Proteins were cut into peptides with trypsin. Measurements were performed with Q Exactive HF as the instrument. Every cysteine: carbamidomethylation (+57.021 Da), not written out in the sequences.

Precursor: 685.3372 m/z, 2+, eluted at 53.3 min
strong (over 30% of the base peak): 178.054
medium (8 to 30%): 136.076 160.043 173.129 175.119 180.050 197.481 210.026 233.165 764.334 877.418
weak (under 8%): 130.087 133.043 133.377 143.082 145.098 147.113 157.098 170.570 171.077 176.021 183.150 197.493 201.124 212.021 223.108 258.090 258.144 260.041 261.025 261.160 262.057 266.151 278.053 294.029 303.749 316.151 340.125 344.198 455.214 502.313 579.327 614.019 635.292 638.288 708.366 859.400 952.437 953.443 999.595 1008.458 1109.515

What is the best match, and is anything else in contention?
LFTMLENSQMR
Match probability: 99%

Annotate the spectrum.
y1 = 175.12; a2 = 233.17; b2 = 261.16; b3-H2O = 344.20; y5 = 635.29; y6 = 764.33; y7-H2O = 859.40; y7 = 877.42; y8 = 1008.46; y9 = 1109.52

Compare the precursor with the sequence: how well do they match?
Computed m/z 685.3338, giving +5.0 ppm error.

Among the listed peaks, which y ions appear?
y1, y5, y6, y7, y8 and y9.